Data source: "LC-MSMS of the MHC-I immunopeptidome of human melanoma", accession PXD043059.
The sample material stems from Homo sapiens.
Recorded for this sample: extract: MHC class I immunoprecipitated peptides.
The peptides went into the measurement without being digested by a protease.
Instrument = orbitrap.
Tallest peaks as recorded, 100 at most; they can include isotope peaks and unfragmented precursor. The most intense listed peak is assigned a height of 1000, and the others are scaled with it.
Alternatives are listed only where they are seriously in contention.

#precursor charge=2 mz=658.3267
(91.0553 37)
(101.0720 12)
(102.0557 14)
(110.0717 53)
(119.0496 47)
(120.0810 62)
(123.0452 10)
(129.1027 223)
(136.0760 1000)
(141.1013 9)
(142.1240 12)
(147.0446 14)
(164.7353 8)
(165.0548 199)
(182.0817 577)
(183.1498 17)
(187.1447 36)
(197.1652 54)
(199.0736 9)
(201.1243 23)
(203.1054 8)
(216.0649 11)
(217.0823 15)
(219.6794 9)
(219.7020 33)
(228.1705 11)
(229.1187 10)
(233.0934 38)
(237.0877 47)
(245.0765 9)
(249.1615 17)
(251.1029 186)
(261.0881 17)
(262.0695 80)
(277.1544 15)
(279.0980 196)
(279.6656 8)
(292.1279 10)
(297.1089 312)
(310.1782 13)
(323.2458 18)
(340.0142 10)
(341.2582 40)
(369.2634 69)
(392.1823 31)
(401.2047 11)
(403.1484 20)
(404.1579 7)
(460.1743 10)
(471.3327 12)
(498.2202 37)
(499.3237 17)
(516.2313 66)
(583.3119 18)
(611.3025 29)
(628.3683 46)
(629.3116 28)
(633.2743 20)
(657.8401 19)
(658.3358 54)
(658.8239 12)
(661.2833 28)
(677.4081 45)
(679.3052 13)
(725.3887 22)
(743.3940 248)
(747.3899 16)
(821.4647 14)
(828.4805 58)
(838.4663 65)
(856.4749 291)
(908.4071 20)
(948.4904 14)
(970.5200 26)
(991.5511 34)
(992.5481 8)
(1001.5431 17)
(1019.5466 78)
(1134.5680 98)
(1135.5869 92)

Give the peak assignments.
182.0817 -> y1 +Y | 297.1089 -> y2 +D | 460.1743 -> y3 +Y | 228.1705 -> b2 +KV | 341.2582 -> b3 +L | 499.3237 -> b5 +GT | 628.3683 -> b6 +E | 743.3940 -> b7 +D | 856.4749 -> b8 +L | 1019.5466 -> b9 +Y | 1134.5680 -> b10 +D | 279.0980 -> y2-H2O | 323.2458 -> b3-H2O | 725.3887 -> b7-H2O | 838.4663 -> b8-H2O | 1001.5431 -> b9-H2O | 471.3327 -> a5 | 828.4805 -> a8 | 991.5511 -> a9 | 201.1243 -> int. DL-CO | 217.0823 -> int. ED-CO | 229.1187 -> int. DL | 245.0765 -> int. ED | 249.1615 -> int. LY-CO | 277.1544 -> int. LY | 392.1823 -> int. DLY | 401.2047 -> int. LGTE | 403.1484 -> int. GTED | 102.0557 -> immonium E | 136.0760 -> immonium Y | 992.5481 -> a9 iso1

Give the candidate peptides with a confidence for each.
KVLGTEDLYDY
Confidence: confident, 99%

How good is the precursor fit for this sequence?
Computed m/z 658.3245, giving +3.4 ppm error.